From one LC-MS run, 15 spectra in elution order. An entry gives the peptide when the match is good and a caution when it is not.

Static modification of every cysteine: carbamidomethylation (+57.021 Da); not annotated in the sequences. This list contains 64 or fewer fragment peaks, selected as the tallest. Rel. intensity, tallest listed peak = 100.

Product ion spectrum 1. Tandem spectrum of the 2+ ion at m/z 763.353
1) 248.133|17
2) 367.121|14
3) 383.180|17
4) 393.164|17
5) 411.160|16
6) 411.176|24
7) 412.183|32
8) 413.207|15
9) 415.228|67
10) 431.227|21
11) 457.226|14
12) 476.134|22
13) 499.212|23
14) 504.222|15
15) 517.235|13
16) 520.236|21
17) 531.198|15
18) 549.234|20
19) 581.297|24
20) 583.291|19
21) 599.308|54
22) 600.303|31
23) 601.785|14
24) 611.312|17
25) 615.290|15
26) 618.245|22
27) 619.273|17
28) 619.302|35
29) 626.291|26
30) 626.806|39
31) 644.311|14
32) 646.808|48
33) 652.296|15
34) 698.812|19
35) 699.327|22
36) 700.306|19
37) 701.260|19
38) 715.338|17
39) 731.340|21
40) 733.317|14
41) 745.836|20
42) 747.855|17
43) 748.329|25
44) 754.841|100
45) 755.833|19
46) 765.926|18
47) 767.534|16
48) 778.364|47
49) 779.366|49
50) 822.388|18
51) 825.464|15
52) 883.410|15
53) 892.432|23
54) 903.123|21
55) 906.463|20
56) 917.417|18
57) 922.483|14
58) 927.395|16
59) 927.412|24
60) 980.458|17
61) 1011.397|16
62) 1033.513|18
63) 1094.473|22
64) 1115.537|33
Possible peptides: none found

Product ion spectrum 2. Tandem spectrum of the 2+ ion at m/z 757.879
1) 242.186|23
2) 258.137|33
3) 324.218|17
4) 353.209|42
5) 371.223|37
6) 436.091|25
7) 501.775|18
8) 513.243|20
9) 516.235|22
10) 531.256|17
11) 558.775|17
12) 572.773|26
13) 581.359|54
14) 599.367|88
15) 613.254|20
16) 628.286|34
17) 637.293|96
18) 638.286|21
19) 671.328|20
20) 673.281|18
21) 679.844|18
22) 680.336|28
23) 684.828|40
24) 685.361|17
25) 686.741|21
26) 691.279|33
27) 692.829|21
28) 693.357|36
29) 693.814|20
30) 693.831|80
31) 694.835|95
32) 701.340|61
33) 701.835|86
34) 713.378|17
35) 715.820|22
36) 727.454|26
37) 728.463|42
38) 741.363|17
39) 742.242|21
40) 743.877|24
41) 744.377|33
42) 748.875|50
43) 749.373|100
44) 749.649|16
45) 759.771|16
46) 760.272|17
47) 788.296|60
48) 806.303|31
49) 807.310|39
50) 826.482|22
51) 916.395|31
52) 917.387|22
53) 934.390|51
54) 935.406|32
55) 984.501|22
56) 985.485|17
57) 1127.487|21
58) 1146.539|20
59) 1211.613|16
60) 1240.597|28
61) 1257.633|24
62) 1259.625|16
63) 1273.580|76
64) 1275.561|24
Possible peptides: no reliable match

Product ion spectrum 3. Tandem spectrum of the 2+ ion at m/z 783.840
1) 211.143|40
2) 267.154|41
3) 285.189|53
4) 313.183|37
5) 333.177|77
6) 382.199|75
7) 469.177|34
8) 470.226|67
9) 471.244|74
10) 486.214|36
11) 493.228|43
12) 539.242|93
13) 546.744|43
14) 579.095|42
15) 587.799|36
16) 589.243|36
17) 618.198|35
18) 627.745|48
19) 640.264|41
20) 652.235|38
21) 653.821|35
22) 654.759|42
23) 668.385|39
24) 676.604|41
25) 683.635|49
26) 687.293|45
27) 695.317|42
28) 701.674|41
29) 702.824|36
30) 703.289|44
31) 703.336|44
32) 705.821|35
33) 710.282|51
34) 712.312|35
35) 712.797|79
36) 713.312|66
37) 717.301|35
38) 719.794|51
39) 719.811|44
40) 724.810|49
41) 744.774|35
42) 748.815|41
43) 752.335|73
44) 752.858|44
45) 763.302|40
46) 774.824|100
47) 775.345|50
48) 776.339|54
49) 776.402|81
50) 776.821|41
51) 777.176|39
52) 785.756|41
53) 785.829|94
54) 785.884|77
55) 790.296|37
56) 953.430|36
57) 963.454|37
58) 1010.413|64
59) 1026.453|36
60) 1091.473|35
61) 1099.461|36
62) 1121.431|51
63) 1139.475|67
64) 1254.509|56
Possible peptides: unidentified

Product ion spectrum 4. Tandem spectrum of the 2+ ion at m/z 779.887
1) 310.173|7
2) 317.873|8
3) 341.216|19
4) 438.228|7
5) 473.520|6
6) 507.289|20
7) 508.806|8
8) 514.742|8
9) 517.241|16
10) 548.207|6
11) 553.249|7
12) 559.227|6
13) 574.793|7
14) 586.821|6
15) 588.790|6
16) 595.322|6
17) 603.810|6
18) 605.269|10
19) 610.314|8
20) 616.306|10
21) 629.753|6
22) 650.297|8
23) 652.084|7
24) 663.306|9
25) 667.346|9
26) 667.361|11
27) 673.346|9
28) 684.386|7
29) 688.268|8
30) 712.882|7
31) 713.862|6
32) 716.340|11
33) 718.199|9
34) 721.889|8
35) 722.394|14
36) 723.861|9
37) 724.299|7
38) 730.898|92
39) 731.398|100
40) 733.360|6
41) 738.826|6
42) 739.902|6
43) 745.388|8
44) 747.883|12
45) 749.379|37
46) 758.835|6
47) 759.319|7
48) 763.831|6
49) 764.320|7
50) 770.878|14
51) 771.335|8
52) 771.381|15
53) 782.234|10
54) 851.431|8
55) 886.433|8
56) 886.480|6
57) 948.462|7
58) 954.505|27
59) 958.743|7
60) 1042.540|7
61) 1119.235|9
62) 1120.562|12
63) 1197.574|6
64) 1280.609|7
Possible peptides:
1) KLCDRPLAPS[Phospho]PPK | 0.65
2) none of these | 0.35
Annotation: 341.22 = y3, 507.29 = y5-H3PO4, 517.24 = b4, 605.27 = y5, 610.31 = y11-H3PO4++, 650.30 = y11-H2O++, 673.35 = b5, 730.90 = parent-H3PO4++, 731.40 = parent-H3PO4++ iso1, 770.88 = parent-H2O++, 771.38 = parent-NH3++, 886.43 = y8, 954.51 = b8, 1042.54 = y9

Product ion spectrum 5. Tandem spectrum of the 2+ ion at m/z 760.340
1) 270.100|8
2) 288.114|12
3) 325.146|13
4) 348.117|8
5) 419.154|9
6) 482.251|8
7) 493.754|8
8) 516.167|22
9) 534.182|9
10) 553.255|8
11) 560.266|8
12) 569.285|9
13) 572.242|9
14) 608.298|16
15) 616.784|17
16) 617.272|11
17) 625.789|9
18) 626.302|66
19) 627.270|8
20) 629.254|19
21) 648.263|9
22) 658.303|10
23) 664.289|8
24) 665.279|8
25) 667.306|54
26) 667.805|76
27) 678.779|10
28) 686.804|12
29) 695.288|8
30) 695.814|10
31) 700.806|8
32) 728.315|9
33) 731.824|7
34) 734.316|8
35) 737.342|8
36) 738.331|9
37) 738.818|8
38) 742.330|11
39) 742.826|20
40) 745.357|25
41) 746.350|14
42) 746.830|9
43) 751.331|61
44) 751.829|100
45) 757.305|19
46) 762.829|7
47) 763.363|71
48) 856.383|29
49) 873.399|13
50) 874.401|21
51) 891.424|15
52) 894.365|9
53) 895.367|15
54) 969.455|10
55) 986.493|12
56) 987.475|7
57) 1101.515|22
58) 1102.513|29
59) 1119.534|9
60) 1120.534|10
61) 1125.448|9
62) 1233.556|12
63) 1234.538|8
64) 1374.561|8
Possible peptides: unidentified

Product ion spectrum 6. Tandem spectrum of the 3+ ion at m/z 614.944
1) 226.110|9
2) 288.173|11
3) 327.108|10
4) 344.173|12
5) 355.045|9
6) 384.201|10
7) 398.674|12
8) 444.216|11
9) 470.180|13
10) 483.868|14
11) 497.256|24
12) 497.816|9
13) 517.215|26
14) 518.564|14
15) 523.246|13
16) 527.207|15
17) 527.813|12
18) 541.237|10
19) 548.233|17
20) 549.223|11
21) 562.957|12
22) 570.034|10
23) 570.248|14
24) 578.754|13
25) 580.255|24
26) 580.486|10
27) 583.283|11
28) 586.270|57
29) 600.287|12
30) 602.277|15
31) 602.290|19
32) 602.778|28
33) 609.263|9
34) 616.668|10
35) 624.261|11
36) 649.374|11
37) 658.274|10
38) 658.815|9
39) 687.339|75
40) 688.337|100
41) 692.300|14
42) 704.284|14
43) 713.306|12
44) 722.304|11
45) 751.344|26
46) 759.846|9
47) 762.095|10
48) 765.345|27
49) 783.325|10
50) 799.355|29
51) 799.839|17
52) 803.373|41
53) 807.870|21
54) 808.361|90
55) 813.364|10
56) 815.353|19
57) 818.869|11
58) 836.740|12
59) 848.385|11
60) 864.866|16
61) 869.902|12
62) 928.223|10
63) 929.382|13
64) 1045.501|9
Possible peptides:
1) DLNS[Dehydrated]DIGTDKDPEQWK | 0.15
2) DLNSD[Dehydrated]IGTDKDPEQWK | 0.15
3) D[Dehydrated]LNSDIGTDKDPEQWK | 0.10
4) none of these | 0.60
The peaks do not settle the modification site.
Annotation, assuming the first: 344.17 = y5++, 444.22 = y3-NH3, 470.18 = internal-DPEQ, 523.25 = y8++, 527.21 = b5, 541.24 = internal-PEQW, 570.25 = b11-NH3++, 578.75 = b11++, 602.29 = y10++, 609.26 = parent-NH3+++, 658.82 = y11++, 687.34 = y5, 799.36 = y14-NH3++, 807.87 = y14++, 1045.50 = y8

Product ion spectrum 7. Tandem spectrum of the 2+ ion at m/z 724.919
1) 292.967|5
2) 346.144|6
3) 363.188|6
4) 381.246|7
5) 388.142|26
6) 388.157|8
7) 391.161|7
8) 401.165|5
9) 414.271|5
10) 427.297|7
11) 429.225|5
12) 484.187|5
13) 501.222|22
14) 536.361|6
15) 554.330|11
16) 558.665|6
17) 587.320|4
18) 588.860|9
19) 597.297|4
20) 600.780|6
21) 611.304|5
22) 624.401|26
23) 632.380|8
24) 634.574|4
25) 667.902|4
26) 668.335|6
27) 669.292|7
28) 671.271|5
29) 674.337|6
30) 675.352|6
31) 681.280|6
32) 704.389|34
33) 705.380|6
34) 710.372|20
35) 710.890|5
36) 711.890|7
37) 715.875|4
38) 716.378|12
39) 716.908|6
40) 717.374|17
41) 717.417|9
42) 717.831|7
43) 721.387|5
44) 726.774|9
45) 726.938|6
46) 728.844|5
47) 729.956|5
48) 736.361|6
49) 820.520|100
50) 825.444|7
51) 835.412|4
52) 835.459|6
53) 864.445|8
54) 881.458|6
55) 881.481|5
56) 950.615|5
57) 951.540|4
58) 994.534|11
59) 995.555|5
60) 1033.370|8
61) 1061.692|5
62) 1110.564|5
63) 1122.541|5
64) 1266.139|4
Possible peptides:
1) NASN[Deamidated]LKPVPLIGPK | 0.60
2) none of these | 0.40
Annotation: 381.25 = internal-PLIG, 388.14 = b4, 414.27 = y4, 501.22 = b5, 588.86 = y11++, 611.30 = b6-H2O, 624.40 = y6, 632.38 = y12++, 667.90 = y13++, 820.52 = y8, 825.44 = b8, 1061.69 = y10

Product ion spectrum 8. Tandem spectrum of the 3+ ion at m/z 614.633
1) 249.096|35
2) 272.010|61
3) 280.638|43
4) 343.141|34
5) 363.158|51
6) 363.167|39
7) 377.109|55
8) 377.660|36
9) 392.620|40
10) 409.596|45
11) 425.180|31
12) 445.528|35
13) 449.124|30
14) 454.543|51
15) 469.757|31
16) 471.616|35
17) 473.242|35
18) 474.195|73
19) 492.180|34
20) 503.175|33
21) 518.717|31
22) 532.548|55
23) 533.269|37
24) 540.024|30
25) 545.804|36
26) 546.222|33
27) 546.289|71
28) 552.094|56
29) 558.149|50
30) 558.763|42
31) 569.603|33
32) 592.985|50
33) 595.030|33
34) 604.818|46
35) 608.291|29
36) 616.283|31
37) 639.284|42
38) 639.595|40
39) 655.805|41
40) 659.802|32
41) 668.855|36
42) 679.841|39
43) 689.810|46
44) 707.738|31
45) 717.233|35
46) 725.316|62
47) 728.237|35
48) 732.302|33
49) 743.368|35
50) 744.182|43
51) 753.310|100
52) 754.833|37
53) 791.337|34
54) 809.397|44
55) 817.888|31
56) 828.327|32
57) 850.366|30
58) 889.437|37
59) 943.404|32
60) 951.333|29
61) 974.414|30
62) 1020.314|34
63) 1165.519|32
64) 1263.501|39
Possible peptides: unassigned

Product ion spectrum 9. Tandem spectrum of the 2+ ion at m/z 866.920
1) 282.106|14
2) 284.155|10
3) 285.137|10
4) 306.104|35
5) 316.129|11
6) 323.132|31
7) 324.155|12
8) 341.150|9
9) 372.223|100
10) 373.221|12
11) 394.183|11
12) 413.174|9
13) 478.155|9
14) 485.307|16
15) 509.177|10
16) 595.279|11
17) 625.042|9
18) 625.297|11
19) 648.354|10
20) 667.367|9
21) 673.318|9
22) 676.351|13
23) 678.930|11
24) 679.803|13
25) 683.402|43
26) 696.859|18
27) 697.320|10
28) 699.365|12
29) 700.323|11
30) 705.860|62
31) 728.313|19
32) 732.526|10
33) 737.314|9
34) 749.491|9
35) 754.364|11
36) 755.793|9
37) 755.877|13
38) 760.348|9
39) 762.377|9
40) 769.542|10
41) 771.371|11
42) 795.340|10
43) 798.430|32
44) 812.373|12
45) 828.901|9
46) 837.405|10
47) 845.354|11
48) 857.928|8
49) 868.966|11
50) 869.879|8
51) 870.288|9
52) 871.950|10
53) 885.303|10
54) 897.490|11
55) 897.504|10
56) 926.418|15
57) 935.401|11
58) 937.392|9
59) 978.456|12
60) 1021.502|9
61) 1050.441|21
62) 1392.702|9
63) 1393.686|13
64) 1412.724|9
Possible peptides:
1) NPEPWET[Dehydrated]VDPTIPQK | 0.20
2) NPEPWE[Dehydrated]TVDPTIPQK | 0.10
3) NPE[Dehydrated]PWETVDPTIPQK | 0.10
4) none of these | 0.60
The peaks do not settle the modification site.
Annotation, assuming the first: 323.13 = b3-H2O, 324.16 = internal-PEP, 341.15 = b3, 372.22 = y3, 485.31 = y4, 683.40 = y6, 696.86 = y12++, 798.43 = y7, 857.93 = parent-H2O++, 897.50 = y8, 1050.44 = b9, 1392.70 = y12

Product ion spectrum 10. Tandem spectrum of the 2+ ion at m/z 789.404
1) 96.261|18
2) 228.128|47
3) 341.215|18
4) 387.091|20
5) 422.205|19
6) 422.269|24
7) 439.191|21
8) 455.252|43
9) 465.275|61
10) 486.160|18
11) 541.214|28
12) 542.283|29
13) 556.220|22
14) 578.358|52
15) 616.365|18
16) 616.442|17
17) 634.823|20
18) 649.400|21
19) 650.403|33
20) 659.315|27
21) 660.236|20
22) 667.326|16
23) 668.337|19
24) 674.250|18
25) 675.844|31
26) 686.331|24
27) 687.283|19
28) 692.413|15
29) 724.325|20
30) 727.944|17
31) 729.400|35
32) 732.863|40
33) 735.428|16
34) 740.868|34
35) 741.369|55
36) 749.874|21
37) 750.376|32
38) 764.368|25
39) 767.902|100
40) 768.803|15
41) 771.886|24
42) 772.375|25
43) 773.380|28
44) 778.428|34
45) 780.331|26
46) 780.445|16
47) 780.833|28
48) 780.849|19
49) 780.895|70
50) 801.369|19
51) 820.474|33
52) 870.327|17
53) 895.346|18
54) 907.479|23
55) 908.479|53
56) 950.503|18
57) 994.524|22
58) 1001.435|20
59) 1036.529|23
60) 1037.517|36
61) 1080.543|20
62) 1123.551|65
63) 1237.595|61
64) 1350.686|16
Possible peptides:
1) INLNSEEEALFK[Carbamyl]K | 0.60
2) INLNSEEEALFKK[Carbamyl] | 0.25
The peaks do not settle the modification site.
Annotation, assuming the first: 228.13 = b2, 341.22 = b3, 455.25 = b4, 465.28 = y3, 542.28 = b5, 578.36 = y4, 649.40 = y5, 667.33 = y11-NH3++, 675.84 = y11++, 732.86 = y12++, 778.43 = y6, 780.90 = parent-NH3++, 907.48 = y7, 1036.53 = y8, 1123.55 = y9, 1237.60 = y10, 1350.69 = y11

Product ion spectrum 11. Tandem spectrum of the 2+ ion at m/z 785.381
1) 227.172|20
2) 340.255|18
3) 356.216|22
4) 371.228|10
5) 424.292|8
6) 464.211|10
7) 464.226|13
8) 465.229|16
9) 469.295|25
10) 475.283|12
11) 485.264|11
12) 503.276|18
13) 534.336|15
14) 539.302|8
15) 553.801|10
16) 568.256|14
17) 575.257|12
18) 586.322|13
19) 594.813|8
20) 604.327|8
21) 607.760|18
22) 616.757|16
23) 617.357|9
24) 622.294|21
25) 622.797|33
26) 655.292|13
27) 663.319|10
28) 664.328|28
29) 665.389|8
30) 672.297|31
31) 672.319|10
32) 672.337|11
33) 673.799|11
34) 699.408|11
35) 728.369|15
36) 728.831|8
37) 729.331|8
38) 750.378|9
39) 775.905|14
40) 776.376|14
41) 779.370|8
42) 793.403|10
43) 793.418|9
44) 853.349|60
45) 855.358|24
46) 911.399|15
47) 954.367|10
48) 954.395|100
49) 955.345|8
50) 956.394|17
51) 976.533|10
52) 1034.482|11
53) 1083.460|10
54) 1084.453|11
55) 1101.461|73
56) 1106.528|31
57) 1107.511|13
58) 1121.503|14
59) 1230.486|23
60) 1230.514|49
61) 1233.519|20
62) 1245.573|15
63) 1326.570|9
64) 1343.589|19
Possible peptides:
1) LLLEFTDT[Dehydrated]SYEEK | 0.50
2) LLLEFTD[Dehydrated]TSYEEK | 0.35
3) none of these | 0.15
The peaks do not settle the modification site.
Annotation, assuming the first: 227.17 = b2, 340.26 = b3, 356.22 = internal-LLE, 469.30 = b4, 568.26 = y4, 655.29 = y5, 672.30 = y11++, 699.41 = b6-H2O, 728.83 = y12++, 729.33 = y12++ iso1, 776.38 = parent-H2O++, 853.35 = y7, 954.40 = y8, 1083.46 = y9-H2O, 1084.45 = y9-NH3, 1101.46 = y9, 1230.51 = y10, 1326.57 = y11-NH3, 1343.59 = y11

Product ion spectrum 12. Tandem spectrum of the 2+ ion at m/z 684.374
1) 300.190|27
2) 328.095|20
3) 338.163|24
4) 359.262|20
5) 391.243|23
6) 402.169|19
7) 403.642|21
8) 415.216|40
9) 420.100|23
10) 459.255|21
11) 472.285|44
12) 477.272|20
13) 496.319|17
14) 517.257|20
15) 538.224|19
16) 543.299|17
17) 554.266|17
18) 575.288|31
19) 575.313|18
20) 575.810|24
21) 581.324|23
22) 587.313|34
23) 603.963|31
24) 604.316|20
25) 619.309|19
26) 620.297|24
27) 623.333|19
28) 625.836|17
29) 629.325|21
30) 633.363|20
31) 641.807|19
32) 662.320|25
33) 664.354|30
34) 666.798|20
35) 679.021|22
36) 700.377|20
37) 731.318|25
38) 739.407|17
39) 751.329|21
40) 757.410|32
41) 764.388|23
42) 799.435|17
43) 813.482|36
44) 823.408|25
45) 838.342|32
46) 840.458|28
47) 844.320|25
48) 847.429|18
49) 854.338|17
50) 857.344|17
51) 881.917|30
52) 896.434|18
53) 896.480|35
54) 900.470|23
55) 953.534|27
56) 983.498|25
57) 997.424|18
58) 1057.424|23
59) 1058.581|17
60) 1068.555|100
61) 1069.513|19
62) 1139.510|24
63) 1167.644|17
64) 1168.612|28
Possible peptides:
1) SLVDLT[Dehydrated]AVDVPTR | 0.80
2) none of these | 0.20
Annotation: 300.19 = b3, 415.22 = b4, 472.29 = y4, 477.27 = y9++, 575.31 = y11-H2O++, 575.81 = y11-NH3++, 587.31 = y5, 664.35 = b7-H2O, 739.41 = y7-H2O, 757.41 = y7, 840.46 = y8, 896.48 = b9, 953.53 = y9, 1068.56 = y10, 1167.64 = y11

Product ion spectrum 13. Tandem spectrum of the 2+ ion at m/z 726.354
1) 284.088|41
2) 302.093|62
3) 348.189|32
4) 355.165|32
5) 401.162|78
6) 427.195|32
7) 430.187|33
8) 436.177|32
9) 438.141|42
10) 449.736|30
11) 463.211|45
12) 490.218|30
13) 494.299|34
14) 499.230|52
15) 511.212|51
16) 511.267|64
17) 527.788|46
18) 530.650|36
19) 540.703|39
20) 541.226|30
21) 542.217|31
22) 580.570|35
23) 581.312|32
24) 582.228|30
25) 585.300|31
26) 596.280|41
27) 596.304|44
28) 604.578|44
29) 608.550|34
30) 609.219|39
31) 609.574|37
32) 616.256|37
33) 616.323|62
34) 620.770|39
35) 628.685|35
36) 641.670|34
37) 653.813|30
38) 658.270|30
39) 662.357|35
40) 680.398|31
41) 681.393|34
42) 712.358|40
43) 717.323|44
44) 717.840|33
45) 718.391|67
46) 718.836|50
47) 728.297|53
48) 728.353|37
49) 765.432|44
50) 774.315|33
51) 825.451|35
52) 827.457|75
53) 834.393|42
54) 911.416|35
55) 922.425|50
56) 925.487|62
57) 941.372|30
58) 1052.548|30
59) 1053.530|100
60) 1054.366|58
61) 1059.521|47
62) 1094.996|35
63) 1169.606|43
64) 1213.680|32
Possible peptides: unassigned

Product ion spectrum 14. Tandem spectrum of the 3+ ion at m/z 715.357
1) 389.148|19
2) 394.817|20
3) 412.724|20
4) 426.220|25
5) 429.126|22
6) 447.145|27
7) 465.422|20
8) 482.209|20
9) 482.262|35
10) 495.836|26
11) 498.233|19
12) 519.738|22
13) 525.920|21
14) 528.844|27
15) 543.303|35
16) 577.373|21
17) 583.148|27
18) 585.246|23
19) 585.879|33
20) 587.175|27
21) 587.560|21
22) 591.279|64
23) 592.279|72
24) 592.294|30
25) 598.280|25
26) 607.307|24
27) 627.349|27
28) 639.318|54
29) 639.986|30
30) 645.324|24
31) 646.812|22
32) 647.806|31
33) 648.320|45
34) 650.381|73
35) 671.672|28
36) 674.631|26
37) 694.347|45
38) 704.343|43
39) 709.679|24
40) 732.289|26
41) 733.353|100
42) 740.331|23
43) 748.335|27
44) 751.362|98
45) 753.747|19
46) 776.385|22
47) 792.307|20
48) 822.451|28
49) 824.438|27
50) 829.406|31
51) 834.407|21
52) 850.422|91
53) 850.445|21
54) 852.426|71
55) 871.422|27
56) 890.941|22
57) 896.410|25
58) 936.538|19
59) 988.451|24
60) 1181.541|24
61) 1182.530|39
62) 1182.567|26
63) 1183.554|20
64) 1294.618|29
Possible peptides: unassigned

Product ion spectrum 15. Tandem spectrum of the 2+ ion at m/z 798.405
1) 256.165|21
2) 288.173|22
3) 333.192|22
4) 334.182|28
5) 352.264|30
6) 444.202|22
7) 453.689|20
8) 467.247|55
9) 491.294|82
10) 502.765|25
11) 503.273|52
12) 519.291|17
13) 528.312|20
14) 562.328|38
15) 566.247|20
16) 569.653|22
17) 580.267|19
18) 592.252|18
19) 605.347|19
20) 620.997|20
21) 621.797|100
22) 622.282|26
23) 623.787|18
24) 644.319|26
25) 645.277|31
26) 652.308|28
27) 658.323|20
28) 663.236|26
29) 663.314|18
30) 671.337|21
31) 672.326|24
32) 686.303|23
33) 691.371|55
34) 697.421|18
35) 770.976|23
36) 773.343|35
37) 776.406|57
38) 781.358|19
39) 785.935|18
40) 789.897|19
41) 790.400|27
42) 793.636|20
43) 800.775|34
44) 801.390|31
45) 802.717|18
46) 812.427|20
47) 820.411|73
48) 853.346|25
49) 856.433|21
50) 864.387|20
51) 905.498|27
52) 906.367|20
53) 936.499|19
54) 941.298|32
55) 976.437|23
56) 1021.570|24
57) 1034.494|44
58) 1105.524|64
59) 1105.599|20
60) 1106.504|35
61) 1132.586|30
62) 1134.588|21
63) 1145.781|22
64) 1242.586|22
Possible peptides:
1) [Formyl]-LIVHAEELAQMWK | 0.80
2) none of these | 0.20
Annotation: 333.19 = y2, 467.25 = b8++, 491.29 = b4, 502.77 = b9++, 562.33 = b5, 621.80 = y10++, 663.31 = y5, 671.34 = y11++, 691.37 = b6, 776.41 = y6, 789.90 = parent-NH3++, 790.40 = parent-NH3++ iso1, 820.41 = b7, 1034.49 = y8, 1105.52 = y9, 1132.59 = b10, 1242.59 = y10

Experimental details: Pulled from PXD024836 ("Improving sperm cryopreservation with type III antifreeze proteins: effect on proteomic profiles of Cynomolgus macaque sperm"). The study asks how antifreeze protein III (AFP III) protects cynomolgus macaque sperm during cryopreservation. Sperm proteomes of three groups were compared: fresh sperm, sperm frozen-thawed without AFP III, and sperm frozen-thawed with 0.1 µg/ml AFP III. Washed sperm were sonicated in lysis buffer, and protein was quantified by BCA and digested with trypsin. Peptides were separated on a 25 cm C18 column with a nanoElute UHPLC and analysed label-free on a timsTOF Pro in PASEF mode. Conditions of this sample: organism: Macaca fascicularis; material: sperm. Proteins were subjected to digestion with trypsin. The spectra were recorded on timsTOF Pro.